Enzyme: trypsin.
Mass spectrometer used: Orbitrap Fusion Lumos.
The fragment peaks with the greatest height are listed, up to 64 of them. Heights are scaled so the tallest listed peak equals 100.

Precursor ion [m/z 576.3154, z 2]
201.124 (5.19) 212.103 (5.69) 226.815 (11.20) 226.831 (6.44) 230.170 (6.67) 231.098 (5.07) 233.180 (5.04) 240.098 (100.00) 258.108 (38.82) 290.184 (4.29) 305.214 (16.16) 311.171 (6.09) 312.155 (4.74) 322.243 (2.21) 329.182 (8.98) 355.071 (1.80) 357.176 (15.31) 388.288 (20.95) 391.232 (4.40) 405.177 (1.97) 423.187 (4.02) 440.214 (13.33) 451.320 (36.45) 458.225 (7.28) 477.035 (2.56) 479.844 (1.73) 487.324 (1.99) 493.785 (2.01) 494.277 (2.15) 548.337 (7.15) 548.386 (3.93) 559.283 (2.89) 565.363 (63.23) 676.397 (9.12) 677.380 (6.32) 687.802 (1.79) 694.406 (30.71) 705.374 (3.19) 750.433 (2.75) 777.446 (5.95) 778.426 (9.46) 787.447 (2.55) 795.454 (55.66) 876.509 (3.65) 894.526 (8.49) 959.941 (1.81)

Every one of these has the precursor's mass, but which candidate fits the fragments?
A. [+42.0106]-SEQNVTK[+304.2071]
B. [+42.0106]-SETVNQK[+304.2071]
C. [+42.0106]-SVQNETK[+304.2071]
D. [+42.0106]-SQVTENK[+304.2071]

D, i.e. [+42.0106]-SQVTENK[+304.2071]. Matched b and y fragment ions: 1 for A, 1 for B, 3 for C and 8 for D.

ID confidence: 0.99
Peak annotations:
  451.320 y1
  565.363 y2
  694.406 y3
  795.454 y4
  894.526 y5
  258.108 b2
  357.176 b3
  458.225 b4
  548.337 y2-17
  676.397 y3-18
  677.380 y3-17
  777.446 y4-18
  778.426 y4-17
  876.509 y5-18
  240.098 b2-18
  440.214 b4-18
  329.182 a3
  201.124 VT internal
  231.098 TE internal
  305.214 cleaved tag